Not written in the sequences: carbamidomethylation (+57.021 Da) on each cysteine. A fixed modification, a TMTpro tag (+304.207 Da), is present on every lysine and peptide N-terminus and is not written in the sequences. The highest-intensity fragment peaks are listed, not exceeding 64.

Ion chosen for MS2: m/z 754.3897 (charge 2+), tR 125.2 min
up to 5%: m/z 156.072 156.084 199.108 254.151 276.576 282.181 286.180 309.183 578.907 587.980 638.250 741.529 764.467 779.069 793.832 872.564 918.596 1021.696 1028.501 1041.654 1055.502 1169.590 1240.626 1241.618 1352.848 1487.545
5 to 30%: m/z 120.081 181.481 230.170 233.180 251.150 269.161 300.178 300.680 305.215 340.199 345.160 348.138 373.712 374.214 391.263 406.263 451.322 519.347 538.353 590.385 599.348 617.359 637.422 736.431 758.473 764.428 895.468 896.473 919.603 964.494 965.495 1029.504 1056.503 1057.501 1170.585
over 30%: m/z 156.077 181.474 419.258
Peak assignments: imm. F at 120.08 | y1 at 156.08 | internal-PT at 199.11 | y2-H2O at 251.15 | y2 at 269.16 | cleaved tag at 305.22 | y3 at 340.20 | internal-CLA at 345.16 | a1 at 391.26 | b1 at 419.26 | b3-H2O at 599.35 | b3 at 617.36 | a4 at 736.43 | b4 at 764.43 | b5 at 895.47 | b5 M+1 at 896.47 | b6 at 1055.50
Proposed peptide: NPTFMCLALH
Match confidence: 99%
PTMs: only the fixed ones | Elemental formula: C61[13C]7H107N15[15N]2O17S2 | Matched intensity: 48% | Backbone bonds with an ion: 8 of 9 | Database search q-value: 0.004 | Neutral mass: 1506.765 Da | Order not fixed by the main ion series: P2-T3

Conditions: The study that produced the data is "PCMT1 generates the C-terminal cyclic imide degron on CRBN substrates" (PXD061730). Species in the dataset: Homo sapiens and Mus musculus. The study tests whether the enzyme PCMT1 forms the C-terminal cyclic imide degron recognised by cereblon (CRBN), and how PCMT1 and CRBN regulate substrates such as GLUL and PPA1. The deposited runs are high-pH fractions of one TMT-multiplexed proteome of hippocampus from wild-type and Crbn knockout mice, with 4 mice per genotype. Recorded for this sample: run type: fraction series; material: hippocampus; tmt channels: wild type and Crbn knockout mice (4 each); fraction: 4. Protease used: trypsin. Recorded with HCD fragmentation (instrument: Orbitrap Eclipse).